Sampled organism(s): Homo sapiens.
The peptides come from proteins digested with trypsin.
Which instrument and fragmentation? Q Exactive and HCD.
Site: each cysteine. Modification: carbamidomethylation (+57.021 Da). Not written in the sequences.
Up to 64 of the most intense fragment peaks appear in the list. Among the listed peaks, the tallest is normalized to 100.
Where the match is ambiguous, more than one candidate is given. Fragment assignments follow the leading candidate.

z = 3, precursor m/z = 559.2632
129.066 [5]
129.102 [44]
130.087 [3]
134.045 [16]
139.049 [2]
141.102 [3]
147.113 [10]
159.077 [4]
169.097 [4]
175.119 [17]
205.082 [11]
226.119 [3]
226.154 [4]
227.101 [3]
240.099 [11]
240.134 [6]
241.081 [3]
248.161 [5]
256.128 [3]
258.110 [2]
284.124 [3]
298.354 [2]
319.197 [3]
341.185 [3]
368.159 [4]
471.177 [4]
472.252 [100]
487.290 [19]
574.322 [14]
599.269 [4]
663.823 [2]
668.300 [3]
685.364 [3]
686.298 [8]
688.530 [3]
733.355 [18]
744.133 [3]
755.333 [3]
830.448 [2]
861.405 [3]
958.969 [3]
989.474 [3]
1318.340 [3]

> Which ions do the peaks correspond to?
147.113: y1 +K, 248.161: y2 +T, 319.197: y3 +A, 487.290: y5 +PA, 574.322: y6 +S, 226.154: b2 +KP, 599.269: b5 +EED, 686.298: b6 +S, 129.102: y1-H2O, 130.087: y1-NH3, 169.097: b3-H2O^2, 240.134: int(PAA), 256.128: int(SPA), 341.185: int(PAAT)

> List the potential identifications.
{"KPEEDSSSNQSPAATK": "confident, 99%"}

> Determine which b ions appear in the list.
b2, b5 and b6.

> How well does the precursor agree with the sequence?
Error -1.1 ppm vs. calculated m/z 559.2638.

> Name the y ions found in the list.
y1, y2, y3, y5 and y6.

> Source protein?
Reticulon-1 (RTN1, Q16799), residues 553 to 568.